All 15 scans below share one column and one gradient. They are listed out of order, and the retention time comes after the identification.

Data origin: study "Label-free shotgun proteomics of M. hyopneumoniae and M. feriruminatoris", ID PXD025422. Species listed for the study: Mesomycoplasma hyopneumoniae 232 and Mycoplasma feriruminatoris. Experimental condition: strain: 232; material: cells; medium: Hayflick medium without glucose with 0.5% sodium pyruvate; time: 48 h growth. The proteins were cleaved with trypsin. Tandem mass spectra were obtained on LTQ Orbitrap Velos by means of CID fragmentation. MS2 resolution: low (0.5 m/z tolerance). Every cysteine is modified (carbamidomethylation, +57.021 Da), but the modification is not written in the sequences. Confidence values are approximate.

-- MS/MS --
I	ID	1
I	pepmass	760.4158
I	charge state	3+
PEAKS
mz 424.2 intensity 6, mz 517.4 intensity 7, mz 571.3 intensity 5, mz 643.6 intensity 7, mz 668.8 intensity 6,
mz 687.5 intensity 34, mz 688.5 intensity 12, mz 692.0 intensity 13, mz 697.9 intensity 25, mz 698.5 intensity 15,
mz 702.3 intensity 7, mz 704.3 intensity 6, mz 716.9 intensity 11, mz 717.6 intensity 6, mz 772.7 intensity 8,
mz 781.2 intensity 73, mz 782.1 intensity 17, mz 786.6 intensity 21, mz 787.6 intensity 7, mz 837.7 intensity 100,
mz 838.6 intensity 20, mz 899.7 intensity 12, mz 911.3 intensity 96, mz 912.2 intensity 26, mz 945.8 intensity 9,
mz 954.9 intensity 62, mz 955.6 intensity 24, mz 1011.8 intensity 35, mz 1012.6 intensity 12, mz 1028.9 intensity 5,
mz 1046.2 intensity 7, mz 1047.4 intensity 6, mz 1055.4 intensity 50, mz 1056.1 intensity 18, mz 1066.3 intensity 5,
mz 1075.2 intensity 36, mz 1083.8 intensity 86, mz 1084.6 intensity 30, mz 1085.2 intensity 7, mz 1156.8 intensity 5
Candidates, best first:
- IGSNSFIAGFEEQLVGLEIKK (high, 99%)
Fragment matches: 517.4 y4, 643.6 y11 2+, 687.5 y6, 688.5 y6 isotope, 702.3 b7-NH3, 716.9 y12 2+ or y20-H2O 3+, 781.2 y14 2+, 786.6 y7, 787.6 y7 isotope, 837.7 y15 2+, 899.7 y8, 911.3 y16 2+, 945.8 y17-H2O 2+, 954.9 y17 2+, 1011.8 y18 2+, 1046.2 y19-H2O 2+, 1055.4 y19 2+, 1083.8 y20 2+, 1156.8 y10
RT: 110.5 min

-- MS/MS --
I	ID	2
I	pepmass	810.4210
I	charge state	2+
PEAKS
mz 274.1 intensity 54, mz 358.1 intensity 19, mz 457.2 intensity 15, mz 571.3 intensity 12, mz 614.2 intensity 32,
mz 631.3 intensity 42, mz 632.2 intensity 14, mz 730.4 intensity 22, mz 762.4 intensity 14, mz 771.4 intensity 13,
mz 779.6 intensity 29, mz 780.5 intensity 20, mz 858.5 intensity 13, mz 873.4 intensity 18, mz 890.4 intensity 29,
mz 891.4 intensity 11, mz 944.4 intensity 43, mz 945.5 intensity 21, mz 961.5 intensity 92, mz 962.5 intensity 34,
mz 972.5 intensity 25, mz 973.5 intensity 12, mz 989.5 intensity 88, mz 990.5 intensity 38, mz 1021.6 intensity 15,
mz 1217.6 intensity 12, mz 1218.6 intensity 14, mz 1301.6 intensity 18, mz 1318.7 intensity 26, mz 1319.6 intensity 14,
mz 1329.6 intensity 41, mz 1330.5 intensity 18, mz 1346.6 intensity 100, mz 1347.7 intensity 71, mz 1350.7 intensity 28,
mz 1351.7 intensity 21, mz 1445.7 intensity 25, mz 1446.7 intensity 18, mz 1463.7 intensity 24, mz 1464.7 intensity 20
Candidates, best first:
- RIGGTNYQVPMEVR (high, 99%)
Fragment matches: 274.1 y2, 457.2 a5, 571.3 a6, 631.3 y5, 632.2 y5 isotope, 730.4 y6, 762.4 b7, 858.5 y7, 873.4 b8-NH3, 890.4 b8, 891.4 b8 isotope, 972.5 b9-NH3, 973.5 b9-NH3 isotope, 989.5 b9, 990.5 b9 isotope, 1021.6 y8, 1217.6 b11, 1218.6 y10-H2O, 1329.6 b12-NH3, 1330.5 b12-NH3 isotope, 1346.6 b12, 1347.7 b12 isotope, 1350.7 y12, 1351.7 y12 isotope, 1445.7 b13, 1463.7 y13, 1464.7 y13 isotope
RT: 55.7 min

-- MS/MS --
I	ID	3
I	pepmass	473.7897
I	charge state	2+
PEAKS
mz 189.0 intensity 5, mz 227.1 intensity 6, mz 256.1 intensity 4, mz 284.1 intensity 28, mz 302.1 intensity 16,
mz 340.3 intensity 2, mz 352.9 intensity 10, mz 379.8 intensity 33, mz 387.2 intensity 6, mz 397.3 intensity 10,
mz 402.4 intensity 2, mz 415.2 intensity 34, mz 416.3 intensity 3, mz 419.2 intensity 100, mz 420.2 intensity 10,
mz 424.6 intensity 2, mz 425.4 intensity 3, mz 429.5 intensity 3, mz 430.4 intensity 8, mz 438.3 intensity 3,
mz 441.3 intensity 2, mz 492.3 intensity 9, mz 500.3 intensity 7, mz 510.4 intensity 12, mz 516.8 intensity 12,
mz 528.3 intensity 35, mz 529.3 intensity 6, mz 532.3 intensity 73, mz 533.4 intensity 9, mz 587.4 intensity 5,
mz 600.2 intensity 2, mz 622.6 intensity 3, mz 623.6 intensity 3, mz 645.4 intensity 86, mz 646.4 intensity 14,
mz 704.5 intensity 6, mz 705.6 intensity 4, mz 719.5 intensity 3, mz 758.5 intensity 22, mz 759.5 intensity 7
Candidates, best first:
- STILIPFR (high, 99%)
Fragment matches: 189.0 b2, 284.1 b3-H2O, 302.1 b3, 379.8 y6 2+, 387.2 a4, 397.3 b4-H2O, 415.2 b4, 416.3 b4 isotope, 419.2 y3, 420.2 y3 isotope, 430.4 y7 2+, 500.3 a5, 510.4 b5-H2O, 528.3 b5, 529.3 b5 isotope, 532.3 y4, 533.4 y4 isotope, 645.4 y5, 646.4 y5 isotope, 758.5 y6, 759.5 y6 isotope
RT: 77.8 min

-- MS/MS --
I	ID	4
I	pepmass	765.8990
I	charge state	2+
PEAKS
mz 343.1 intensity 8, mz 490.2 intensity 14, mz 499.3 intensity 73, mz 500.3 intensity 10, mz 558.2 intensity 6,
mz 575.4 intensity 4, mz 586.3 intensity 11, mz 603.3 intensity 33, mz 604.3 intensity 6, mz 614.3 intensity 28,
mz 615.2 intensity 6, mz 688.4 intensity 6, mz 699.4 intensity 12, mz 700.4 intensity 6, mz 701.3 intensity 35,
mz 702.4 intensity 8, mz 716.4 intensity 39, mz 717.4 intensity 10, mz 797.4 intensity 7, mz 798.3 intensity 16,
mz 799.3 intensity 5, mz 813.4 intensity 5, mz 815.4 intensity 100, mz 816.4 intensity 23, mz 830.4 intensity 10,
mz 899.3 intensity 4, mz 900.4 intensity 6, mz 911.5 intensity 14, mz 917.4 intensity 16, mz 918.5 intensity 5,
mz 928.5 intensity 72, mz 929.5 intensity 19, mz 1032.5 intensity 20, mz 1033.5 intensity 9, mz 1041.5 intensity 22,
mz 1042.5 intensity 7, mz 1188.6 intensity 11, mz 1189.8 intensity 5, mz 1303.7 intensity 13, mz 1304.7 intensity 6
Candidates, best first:
- NLDFLINSDPNLR (high, 99%)
Fragment matches: 343.1 b3, 490.2 b4, 499.3 y4, 500.3 y4 isotope, 575.4 a5, 586.3 b5-NH3, 603.3 b5, 604.3 b5 isotope, 614.3 y5, 615.2 y5 isotope, 688.4 a6, 699.4 b6-NH3, 700.4 b6-NH3 isotope, 701.3 y6, 702.4 y6 isotope, 716.4 b6, 717.4 b6 isotope, 797.4 y7-H2O, 798.3 y7-NH3, 799.3 y7-NH3 isotope, 813.4 b7-NH3, 815.4 y7, 816.4 y7 isotope, 830.4 b7, 899.3 b8-H2O, 900.4 b8-NH3, 911.5 y8-NH3, 917.4 b8, 918.5 b8 isotope, 928.5 y8, 929.5 y8 isotope, 1032.5 b9, 1033.5 b9 isotope, 1041.5 y9, 1042.5 y9 isotope, 1188.6 y10, 1189.8 y10 isotope, 1303.7 y11, 1304.7 y11 isotope
RT: 86.9 min

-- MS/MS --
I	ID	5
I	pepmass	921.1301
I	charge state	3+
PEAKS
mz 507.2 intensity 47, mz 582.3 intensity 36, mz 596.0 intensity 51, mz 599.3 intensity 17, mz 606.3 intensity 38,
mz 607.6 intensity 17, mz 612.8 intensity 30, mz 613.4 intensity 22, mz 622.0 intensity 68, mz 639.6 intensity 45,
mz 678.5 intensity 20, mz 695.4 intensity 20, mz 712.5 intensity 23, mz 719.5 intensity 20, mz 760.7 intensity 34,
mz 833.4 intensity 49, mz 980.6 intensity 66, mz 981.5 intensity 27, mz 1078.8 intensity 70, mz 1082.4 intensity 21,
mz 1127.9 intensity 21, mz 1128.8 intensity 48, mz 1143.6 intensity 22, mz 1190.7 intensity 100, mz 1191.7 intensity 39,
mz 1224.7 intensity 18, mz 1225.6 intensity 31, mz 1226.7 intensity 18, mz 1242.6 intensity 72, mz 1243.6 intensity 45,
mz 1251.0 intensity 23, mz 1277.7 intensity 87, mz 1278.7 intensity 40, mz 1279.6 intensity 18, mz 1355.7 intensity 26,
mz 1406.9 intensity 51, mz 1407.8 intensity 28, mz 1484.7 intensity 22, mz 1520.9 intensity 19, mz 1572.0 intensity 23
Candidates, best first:
- QAATNIIDSDNVIESPIFNIVNMDK (high, 99%)
Fragment matches: 507.2 y4, 582.3 b6-NH3, 596.0 y10 2+, 599.3 b6, 606.3 y5, 612.8 b12-H2O 2+, 622.0 b12 2+, 639.6 y11 2+, 678.5 b13 2+, 712.5 b7, 719.5 y6, 760.7 y13 2+, 833.4 y7, 980.6 y8, 981.5 y8 isotope, 1078.8 b20 2+, 1082.4 y19 2+, 1127.9 b21 2+, 1143.6 b11, 1190.7 y10, 1191.7 y10 isotope, 1242.6 b12, 1243.6 b12 isotope, 1251.0 b23 2+, 1277.7 y11, 1278.7 y11 isotope, 1355.7 b13, 1406.9 y12, 1407.8 y12 isotope, 1484.7 b14
RT: 110.2 min

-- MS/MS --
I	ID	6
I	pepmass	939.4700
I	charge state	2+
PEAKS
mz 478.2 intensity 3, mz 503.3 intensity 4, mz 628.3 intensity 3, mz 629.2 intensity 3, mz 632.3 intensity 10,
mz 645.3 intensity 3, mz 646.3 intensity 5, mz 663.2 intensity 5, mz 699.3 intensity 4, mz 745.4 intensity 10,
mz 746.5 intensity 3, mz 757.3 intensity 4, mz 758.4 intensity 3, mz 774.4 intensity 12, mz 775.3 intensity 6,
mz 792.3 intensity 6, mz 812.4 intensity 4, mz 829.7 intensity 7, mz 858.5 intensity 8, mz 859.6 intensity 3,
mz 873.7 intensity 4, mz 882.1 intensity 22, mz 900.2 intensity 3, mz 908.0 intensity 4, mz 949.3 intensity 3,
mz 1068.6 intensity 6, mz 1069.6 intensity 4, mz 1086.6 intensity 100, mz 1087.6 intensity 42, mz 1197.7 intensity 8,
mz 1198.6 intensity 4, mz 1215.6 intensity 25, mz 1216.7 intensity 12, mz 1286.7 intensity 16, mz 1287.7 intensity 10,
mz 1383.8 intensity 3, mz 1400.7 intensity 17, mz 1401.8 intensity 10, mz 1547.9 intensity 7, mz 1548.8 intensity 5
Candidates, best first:
- DSQFNAEPMLIEDLKK (high, 99%)
Fragment matches: 478.2 b4, 503.3 y4, 632.3 y5, 645.3 b6-H2O, 646.3 b6-NH3, 663.2 b6, 745.4 y6, 746.5 y6 isotope, 774.4 y13 2+ or b7-H2O, 792.3 b7, 858.5 y7, 859.6 y7 isotope, 882.1 y15 2+, 1068.6 y9-H2O, 1086.6 y9, 1087.6 y9 isotope, 1197.7 y10-H2O, 1215.6 y10, 1216.7 y10 isotope, 1286.7 y11, 1287.7 y11 isotope, 1383.8 y12-NH3, 1400.7 y12, 1401.8 y12 isotope, 1547.9 y13, 1548.8 y13 isotope
RT: 80.6 min

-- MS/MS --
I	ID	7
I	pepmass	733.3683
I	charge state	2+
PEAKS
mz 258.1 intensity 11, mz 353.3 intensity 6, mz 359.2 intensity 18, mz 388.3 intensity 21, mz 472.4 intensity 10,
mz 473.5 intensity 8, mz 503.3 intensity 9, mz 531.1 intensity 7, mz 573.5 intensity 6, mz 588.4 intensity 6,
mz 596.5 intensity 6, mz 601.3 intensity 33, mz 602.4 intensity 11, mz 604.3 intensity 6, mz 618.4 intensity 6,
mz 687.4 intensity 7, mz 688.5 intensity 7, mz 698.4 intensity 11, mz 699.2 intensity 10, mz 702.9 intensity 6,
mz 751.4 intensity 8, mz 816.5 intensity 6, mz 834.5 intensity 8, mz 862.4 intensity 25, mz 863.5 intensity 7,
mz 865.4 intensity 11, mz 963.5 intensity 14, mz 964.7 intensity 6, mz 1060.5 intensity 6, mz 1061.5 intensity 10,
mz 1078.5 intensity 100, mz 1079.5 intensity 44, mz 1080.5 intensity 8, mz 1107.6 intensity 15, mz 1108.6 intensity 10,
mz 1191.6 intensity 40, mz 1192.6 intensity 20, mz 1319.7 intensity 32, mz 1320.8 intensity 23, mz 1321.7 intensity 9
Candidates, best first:
- RSDLENFTDLQK (high, 99%)
Fragment matches: 258.1 y2-NH3, 359.2 b3, 388.3 y3, 472.4 b4, 503.3 y4, 573.5 a5, 596.5 b10 2+, 601.3 b5, 602.4 b5 isotope, 604.3 y5, 687.4 a6, 698.4 b6-NH3, 751.4 y6, 834.5 a7, 862.4 b7, 863.5 b7 isotope, 865.4 y7, 963.5 b8, 964.7 b8 isotope, 1060.5 b9-H2O, 1061.5 b9-NH3, 1078.5 b9, 1079.5 b9 isotope, 1107.6 y9, 1108.6 y9 isotope, 1191.6 b10, 1192.6 b10 isotope, 1319.7 b11, 1320.8 b11 isotope
RT: 59.1 min

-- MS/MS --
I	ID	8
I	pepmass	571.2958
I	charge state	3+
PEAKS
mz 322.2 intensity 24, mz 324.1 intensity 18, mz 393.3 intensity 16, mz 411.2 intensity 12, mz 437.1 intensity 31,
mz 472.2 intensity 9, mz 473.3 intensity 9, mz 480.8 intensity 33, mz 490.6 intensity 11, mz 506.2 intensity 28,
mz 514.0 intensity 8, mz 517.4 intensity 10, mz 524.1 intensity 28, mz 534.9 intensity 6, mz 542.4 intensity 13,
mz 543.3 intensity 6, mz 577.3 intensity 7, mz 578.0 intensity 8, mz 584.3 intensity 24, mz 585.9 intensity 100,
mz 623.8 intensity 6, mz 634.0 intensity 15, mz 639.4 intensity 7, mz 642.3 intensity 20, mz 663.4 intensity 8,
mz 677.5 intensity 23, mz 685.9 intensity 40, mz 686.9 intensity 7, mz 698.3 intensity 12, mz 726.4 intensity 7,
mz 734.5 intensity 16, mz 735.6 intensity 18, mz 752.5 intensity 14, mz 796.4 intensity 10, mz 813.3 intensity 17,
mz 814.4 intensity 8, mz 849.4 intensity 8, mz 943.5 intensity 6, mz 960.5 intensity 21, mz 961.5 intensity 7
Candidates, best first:
- EIVSLPIFDNFDFR (high, 99%)
Fragment matches: 322.2 y2, 324.1 b3-H2O, 411.2 b4-H2O, 437.1 y3, 480.8 y7 2+, 542.4 b5, 584.3 y4, 585.9 y9 2+, 639.4 b6, 642.3 y10 2+, 685.9 y11 2+, 698.3 y5, 726.4 y12-H2O 2+, 735.6 y12 2+, 752.5 b7, 796.4 y6-NH3, 813.3 y6, 814.4 y6 isotope, 943.5 y7-NH3, 960.5 y7, 961.5 y7 isotope
RT: 115.0 min

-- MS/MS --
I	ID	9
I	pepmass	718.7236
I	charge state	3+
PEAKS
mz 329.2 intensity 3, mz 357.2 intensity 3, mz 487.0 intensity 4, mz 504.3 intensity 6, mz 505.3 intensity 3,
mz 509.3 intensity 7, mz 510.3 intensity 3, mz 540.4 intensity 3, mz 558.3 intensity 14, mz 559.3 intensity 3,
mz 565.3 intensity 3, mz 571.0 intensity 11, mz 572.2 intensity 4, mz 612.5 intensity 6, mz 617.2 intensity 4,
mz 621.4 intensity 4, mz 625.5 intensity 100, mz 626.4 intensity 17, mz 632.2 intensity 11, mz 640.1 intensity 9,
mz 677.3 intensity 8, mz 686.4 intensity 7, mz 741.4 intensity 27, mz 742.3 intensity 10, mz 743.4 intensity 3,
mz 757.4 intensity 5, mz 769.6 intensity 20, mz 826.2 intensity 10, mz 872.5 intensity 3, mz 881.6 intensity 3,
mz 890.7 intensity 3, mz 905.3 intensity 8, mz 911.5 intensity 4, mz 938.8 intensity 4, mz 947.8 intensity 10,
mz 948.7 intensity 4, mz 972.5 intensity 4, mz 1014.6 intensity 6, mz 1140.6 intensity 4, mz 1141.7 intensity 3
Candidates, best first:
- FINEIKPATPASQAKPDQAK (high, 99%)
Fragment matches: 329.2 y3-NH3, 357.2 b3-H2O, 504.3 b4, 558.3 y5, 559.3 y5 isotope, 571.0 y11 2+, 621.4 y12 2+, 632.2 y18 3+, 686.4 y6, 757.4 y7, 769.6 y15 2+, 826.2 y16 2+, 881.6 y17-H2O 2+, 947.8 y18 2+, 972.5 y9, 1014.6 b9, 1140.6 y11, 1141.7 y11 isotope
RT: 40.4 min

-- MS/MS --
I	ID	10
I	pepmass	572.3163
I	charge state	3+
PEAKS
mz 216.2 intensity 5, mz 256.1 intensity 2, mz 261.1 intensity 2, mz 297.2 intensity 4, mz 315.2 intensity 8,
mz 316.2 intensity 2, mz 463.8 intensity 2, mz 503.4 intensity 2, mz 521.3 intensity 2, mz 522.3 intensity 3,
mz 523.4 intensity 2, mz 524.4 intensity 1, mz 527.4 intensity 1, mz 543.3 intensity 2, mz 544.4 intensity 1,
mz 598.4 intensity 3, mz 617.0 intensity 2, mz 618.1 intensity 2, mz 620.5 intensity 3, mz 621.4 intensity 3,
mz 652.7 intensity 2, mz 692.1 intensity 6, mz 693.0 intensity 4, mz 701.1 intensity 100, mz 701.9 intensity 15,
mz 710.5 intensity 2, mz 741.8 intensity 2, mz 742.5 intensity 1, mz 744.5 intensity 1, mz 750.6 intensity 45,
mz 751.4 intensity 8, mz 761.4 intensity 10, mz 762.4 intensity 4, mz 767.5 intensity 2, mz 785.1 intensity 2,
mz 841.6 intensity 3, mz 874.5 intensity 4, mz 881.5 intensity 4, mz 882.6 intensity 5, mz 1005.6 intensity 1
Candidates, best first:
- SKVPALNMLYNSLHK (high, 99%)
Fragment matches: 216.2 b2, 297.2 b3-H2O, 315.2 b3, 598.4 y5, 701.1 y12 2+, 710.5 b7, 750.6 y13 2+, 761.4 y6, 762.4 y6 isotope, 841.6 b8, 874.5 y7, 1005.6 y8
RT: 78.4 min

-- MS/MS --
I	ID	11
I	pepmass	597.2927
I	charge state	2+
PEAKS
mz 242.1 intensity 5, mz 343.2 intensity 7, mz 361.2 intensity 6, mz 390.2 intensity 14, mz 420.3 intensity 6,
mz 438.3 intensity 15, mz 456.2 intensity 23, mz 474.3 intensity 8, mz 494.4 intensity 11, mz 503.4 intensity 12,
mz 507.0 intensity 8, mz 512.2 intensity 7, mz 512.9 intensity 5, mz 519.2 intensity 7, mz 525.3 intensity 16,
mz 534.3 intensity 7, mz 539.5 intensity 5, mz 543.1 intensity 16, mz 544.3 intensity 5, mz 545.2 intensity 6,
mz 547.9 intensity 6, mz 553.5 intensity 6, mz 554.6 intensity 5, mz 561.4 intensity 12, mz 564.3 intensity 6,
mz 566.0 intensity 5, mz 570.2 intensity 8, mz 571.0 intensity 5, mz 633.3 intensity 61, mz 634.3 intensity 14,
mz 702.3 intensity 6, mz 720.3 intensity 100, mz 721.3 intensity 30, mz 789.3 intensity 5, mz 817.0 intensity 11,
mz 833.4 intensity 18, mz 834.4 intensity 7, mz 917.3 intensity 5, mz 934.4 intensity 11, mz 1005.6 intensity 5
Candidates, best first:
- STATLSGGESQR (high, 99%)
Fragment matches: 242.1 b3-H2O, 343.2 b4-H2O, 361.2 b4, 390.2 y3, 456.2 b5-H2O, 474.3 b5, 494.4 y10-H2O 2+, 503.4 y10 2+, 519.2 y4, 543.1 b6-H2O, 544.3 b6-H2O isotope, 561.4 b6, 633.3 y6, 634.3 y6 isotope, 702.3 y7-H2O, 720.3 y7, 721.3 y7 isotope, 833.4 y8, 834.4 y8 isotope, 934.4 y9, 1005.6 y10
RT: 22.4 min

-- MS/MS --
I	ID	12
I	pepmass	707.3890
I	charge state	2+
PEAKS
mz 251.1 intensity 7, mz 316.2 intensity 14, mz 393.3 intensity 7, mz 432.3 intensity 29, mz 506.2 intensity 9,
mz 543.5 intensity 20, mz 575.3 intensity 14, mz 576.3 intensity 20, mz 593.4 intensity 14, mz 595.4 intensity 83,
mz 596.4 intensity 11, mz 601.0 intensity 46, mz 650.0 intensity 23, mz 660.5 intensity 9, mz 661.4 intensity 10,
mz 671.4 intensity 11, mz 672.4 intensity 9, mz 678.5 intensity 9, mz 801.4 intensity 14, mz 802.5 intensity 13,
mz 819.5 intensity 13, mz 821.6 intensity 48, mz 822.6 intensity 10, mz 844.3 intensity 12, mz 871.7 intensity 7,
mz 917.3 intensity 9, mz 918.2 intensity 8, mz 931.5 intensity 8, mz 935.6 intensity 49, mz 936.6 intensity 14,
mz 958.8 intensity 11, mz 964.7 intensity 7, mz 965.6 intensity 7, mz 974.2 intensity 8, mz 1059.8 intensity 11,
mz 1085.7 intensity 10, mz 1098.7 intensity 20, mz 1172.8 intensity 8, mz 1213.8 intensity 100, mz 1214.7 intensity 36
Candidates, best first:
- SIDYNLIYSVVK (fairly high, 90%)
Fragment matches: 316.2 b3, 432.3 y4, 575.3 b5-H2O, 576.3 b5-NH3, 593.4 b5, 595.4 y5, 596.4 y5 isotope, 801.4 b7-H2O, 819.5 b7, 821.6 y7, 822.6 y7 isotope, 935.6 y8, 936.6 y8 isotope, 964.7 b8-H2O, 1098.7 y9, 1213.8 y10, 1214.7 y10 isotope
RT: 91.9 min

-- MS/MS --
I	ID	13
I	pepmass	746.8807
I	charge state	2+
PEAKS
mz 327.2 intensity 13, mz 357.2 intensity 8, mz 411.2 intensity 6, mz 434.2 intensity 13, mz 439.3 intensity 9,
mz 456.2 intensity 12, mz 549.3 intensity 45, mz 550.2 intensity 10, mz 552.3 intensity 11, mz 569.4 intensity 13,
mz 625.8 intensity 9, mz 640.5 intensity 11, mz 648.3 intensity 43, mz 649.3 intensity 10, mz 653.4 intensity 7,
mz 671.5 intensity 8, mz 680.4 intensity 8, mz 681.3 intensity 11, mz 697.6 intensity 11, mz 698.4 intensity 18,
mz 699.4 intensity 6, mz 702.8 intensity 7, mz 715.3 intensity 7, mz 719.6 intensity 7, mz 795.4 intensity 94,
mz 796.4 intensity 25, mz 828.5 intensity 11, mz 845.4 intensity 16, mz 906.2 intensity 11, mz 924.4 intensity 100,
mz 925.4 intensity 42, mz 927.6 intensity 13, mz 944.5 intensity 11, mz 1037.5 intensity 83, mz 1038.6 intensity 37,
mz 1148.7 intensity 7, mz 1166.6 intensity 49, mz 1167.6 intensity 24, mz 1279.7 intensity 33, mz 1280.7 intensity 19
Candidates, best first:
- VNLELEFVDTADK (high, 99%)
Fragment matches: 327.2 b3, 434.2 y4, 439.3 b4-NH3, 456.2 b4, 549.3 y5, 550.2 y5 isotope, 552.3 b5-NH3, 569.4 b5, 640.5 y11 2+, 648.3 y6, 649.3 y6 isotope, 680.4 b6-H2O, 681.3 b6-NH3, 697.6 y12 2+, 698.4 b6, 699.4 b6 isotope, 795.4 y7, 796.4 y7 isotope, 828.5 b7-NH3, 845.4 b7, 924.4 y8, 925.4 y8 isotope, 944.5 b8, 1037.5 y9, 1038.6 y9 isotope, 1148.7 y10-H2O, 1166.6 y10, 1167.6 y10 isotope, 1279.7 y11, 1280.7 y11 isotope
RT: 83.5 min

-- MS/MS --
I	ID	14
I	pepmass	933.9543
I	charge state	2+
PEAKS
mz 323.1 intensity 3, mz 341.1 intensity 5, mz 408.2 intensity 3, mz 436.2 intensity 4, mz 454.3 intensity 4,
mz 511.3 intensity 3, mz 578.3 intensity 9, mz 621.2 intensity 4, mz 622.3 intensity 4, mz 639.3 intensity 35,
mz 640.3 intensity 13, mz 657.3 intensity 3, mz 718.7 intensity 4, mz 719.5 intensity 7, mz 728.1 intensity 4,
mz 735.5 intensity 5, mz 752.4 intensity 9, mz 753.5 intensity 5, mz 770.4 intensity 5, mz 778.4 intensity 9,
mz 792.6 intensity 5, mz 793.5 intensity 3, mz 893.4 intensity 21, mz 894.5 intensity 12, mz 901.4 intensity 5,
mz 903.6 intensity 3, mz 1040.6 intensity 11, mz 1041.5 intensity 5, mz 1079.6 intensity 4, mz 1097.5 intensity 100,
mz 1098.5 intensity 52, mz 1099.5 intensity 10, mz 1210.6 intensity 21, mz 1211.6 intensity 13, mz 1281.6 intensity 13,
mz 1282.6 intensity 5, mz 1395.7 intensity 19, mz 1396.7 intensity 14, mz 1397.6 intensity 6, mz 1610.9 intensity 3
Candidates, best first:
- EQTINAIGFDSLSESQK (high, 99%)
Fragment matches: 341.1 b3-H2O, 454.3 b4-H2O, 578.3 y5, 639.3 b6-H2O, 657.3 b6, 752.4 b7-H2O, 770.4 b7, 778.4 y7, 893.4 y8, 894.5 y8 isotope, 1040.6 y9, 1041.5 y9 isotope, 1079.6 y10-H2O, 1097.5 y10, 1098.5 y10 isotope, 1210.6 y11, 1211.6 y11 isotope, 1281.6 y12, 1282.6 y12 isotope, 1395.7 y13, 1396.7 y13 isotope
RT: 73.4 min

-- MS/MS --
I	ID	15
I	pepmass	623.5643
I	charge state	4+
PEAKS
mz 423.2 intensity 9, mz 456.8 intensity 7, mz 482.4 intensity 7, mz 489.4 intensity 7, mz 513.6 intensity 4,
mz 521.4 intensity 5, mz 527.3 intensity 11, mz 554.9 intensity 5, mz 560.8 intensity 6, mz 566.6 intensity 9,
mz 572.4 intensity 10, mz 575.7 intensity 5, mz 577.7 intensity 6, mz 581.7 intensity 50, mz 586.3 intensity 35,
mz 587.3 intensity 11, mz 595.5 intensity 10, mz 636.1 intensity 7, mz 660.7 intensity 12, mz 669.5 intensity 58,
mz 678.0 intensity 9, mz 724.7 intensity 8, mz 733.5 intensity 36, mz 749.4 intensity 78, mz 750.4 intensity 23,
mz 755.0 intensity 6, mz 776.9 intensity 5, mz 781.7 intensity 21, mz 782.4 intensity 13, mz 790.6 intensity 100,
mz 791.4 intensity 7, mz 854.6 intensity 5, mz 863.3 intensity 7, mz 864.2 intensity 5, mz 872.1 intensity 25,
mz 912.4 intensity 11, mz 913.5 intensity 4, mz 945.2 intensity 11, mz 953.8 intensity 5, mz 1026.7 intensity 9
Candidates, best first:
- ERPVIIFHDTEQNYYYYIK (high, 99%)
Fragment matches: 423.2 y3, 456.8 y6 2+, 482.4 b4, 527.3 b13 3+, 581.7 b14 3+, 586.3 y4, 587.3 y4 isotope, 595.5 b5 or y13 3+, 669.5 b11 2+, 733.5 b12 2+, 749.4 y5, 790.6 b13 2+, 872.1 b14 2+, 912.4 y6, 913.5 y6 isotope
RT: 78.1 min